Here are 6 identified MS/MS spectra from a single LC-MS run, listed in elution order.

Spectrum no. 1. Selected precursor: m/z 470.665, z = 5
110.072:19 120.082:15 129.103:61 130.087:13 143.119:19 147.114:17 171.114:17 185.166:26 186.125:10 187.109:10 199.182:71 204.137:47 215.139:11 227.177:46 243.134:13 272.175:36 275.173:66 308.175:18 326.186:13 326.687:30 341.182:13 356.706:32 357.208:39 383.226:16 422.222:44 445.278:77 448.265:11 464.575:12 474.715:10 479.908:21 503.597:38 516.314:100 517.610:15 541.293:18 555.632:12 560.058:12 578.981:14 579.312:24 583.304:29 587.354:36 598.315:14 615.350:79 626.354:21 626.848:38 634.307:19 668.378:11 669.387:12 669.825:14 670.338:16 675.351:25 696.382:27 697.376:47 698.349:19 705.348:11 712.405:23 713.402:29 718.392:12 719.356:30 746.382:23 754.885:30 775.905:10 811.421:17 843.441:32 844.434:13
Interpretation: ILVAHDGSEKADKALDVAAGIAGK (probable, 90%)
Bonds covered: 9 of 23 | Order taken from the database: A4-A14, L15-V17, G20-I21
Identified fragments: y6+ at 516.314; y5+ at 445.278; a2+ at 199.182; y3+ at 275.173; y1-H2O+ at 129.103; y2+ at 204.137; b2+ at 227.177; y7+ at 587.354; y21+++ at 675.351; Imm-H at 110.072; internal VAH at 308.175; y1+ at 147.114; y1-NH3+ at 130.087; b14++ at 718.392; y8-NH3+ at 669.387; y2-NH3+ at 187.109; y2-H2O+ at 186.125

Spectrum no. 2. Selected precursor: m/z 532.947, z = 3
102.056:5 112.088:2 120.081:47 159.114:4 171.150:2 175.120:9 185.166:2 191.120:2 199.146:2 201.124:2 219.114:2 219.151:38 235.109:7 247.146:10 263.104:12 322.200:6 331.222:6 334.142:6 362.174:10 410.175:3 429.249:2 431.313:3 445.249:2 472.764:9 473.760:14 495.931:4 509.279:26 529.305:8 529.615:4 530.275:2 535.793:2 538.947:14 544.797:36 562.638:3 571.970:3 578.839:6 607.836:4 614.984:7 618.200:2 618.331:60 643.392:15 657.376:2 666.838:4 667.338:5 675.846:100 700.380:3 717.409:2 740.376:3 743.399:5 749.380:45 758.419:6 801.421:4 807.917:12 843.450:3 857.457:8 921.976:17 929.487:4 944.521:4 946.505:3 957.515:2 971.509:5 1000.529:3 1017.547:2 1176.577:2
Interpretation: VFDFAAGATGLSERR (secure, 99%)
Bonds covered: 10 of 14 | Order taken from the database: A8-T9, G10-E13
Identified fragments: y13++ at 675.846; y12++ at 618.331; Imm-F at 120.081; y14++ at 749.380; a2+ at 219.151; y11++ at 544.797; y10++ at 509.279; y9++ at 473.760; internal FD at 263.104; b2+ at 247.146; b3+ at 362.174; y1+ at 175.120; internal FD-CO at 235.109; y2+ at 331.222; internal DFA at 334.142; y13-NH3++ at 667.338; Imm-E at 102.056; y13-H2O++ at 666.838; y7-NH3+ at 801.421; y9-NH3+ at 929.487; y10-NH3+ at 1000.529; y14-H2O++ at 740.376; y6-NH3+ at 700.380; y9+ at 946.505; internal FDF at 410.175; y10+ at 1017.547; y4-NH3+ at 530.275; internal FA at 219.114; y8++ at 445.249; y6+ at 717.409; Imm-R-NH3 at 112.088; internal FA-CO at 191.120; internal LS at 201.124; y11-H2O++ at 535.793

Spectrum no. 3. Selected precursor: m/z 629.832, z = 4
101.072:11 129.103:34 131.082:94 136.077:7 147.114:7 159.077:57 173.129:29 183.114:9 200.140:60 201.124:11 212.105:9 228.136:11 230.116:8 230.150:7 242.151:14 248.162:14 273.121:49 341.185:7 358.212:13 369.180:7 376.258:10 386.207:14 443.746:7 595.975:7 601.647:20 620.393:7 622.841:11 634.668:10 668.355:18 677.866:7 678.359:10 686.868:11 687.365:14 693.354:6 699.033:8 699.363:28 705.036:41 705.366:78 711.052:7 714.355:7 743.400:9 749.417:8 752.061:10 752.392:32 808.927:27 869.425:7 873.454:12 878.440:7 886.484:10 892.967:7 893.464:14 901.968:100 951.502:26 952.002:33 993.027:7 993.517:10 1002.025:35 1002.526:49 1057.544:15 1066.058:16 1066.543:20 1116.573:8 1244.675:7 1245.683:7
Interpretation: SANIQTVGELMQKTEHEMLKTK (secure, 99%)
Bonds covered: 16 of 21 | Order taken from the database: S1-A2, T14-E15, H16-L19
Identified fragments: y15++ at 901.968; a2+ at 131.082; internal NI-CO at 200.140; b2+ at 159.077; b3+ at 273.121; y17++ isotope at 1002.526; y17++ at 1002.025; y1-H2O+ at 129.103; y16++ isotope at 952.002; y12++ at 752.392; internal TV-CO at 173.129; y13++ at 808.927; y16++ at 951.502; y15+++ at 601.647; y17+++ at 668.355; y18++ at 1066.058; y18-NH3++ at 1057.544; y11++ isotope at 687.365; internal IQ at 242.151; y15-H2O++ isotope at 893.464; b4+ at 386.207; y2+ at 248.162; a4+ at 358.212; y14++ at 873.454; Imm-Q at 101.072; internal TV at 201.124; y10++ at 622.841; internal NI at 228.136; y11++ at 686.868; y16+++ at 634.668; y7+ at 886.484; y11-NH3++ at 678.359; y17-NH3++ at 993.517; y3+ at 376.258; internal TV-H2O at 183.114; internal QT-H2O at 212.105; internal QT at 230.116; y9+ at 1116.573; b4-NH3+ at 369.180; y17-H2O++ at 993.027; y10+ isotope at 1245.683; y7++ at 443.746; b19+++ at 714.355; y15-H2O++ at 892.967; y2-H2O+ at 230.150; y11-H2O++ at 677.866; y10+ at 1244.675; y1+ at 147.114

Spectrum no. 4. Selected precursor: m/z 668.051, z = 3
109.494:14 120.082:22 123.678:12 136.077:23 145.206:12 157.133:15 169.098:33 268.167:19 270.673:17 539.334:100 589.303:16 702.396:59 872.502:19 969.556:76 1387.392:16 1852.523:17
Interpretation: ALFEAGIFALPAVYPAVPR (probable, 90%)
Bonds covered: 5 of 18 | Order taken from the database: A1-G6, F8-L10, A12-Y14, P15-R19
Identified fragments: y5+ at 539.334; y9+ at 969.556; b7+ at 702.396; internal PA at 169.098; Imm-Y at 136.077; Imm-F at 120.082; y8+ at 872.502; internal PAV at 268.167; b6+ at 589.303; a2+ at 157.133

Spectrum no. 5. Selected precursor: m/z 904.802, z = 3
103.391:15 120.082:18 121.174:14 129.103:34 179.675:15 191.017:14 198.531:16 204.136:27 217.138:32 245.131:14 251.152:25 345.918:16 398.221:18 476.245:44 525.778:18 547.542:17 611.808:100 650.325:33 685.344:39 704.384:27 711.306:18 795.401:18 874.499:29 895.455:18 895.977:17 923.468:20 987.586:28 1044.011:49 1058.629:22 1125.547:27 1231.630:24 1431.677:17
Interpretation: HLEESDLVVEDMEKALGLPVFWR (probable, 90%)
Bonds covered: 7 of 22 | Order taken from the database: H1-L2, E3-D6, L7-V8, V9-K14, G17-L18, P19-R23
Identified fragments: y7+ at 874.499; y8+ at 987.586; y5+ at 704.384; b2+ at 251.152; y21++ at 1231.630; y9+ at 1058.629; b8+ at 923.468; a8+ at 895.455; Imm-F at 120.082; b6+ at 711.306

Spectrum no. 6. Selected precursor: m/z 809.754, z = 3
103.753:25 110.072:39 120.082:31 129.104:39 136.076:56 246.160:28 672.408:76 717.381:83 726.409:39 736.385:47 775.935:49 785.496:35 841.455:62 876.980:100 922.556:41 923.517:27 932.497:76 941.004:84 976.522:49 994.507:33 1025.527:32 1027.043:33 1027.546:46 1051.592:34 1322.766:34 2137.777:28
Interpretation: YGGPTAQAMVESALEHIALLEAR (secure, 99%)
Bonds covered: 13 of 22 | Order taken from the database: Y1-T5, S12-L14, A18-L20, A22-R23
Identified fragments: y16++ at 876.980; y17++ at 941.004; y13-H2O++ at 717.381; y17-NH3++ at 932.497; y6+ at 672.408; y15++ at 841.455; Imm-Y at 136.076; y14++ at 775.935; y18++ at 976.522; b20++ isotope at 1027.546; y8+ at 922.556; y13++ at 726.409; Imm-H at 110.072; y7+ at 785.496; y9+ at 1051.592; y12+ at 1322.766; b20++ at 1027.043; y2+ at 246.160

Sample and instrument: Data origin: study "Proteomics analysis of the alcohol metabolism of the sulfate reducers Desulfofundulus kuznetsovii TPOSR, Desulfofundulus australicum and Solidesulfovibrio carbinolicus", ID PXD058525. The proteins underwent trypsin digestion. MS instrument: Orbitrap Exploris 480 | fragmentation: HCD.